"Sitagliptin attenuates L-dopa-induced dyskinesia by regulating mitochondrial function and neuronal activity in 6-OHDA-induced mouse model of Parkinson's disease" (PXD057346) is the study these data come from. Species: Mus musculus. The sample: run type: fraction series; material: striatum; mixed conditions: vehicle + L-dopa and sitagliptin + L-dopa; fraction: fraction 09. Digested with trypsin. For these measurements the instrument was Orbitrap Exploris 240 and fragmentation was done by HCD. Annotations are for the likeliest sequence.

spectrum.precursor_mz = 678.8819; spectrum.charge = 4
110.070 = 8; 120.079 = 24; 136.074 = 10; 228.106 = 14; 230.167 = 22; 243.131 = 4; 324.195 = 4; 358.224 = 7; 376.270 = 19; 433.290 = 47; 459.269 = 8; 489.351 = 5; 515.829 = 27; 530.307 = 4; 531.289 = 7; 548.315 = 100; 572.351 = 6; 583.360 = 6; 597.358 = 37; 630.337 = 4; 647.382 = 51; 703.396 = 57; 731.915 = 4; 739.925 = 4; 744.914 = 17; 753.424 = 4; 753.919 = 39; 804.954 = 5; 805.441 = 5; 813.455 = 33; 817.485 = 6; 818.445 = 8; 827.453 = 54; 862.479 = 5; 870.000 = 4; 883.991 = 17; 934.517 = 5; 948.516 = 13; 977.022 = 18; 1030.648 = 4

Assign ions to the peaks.
- y1, 376.270
- y2, 433.290
- y3, 548.315
- y4, 647.382
- y4²⁺, 324.195
- y6, 817.485
- y8²⁺, 530.307
- b1, 358.224
- b2, 459.269
- b3, 572.351
- b5, 1030.648
- b5²⁺, 515.829
- b6²⁺, 597.358
- b8²⁺, 703.396
- b9²⁺, 753.919
- b10²⁺, 827.453
- b11²⁺, 883.991
- b12²⁺, 948.516
- b13²⁺, 977.022
- y3-NH3, 531.289
- b9-H2O²⁺, 744.914
- b10-H2O²⁺, 818.445
- internal LE, 243.131
- immonium F, 120.079
- immonium Y, 136.074
- cleaved tag, 230.167

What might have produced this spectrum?
[TMT6plex]-QTLTK[TMT6plex]YPDTFLEGIVN[Deamidated]GK[TMT6plex]
Confidence in the match: 0.99

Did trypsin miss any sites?
Yes, 1: after K5.

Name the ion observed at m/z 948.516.
The peak at m/z 948.516 is the ion b12²⁺, which here means the first 12 residues (QTLTKYPDTFLE), charge 2+.

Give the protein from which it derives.
BTB/POZ domain-containing protein KCTD4 (Kctd4, Q9D7X1), residues 49 to 66.

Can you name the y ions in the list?
y1, y2, y3, y4, y6 and y8.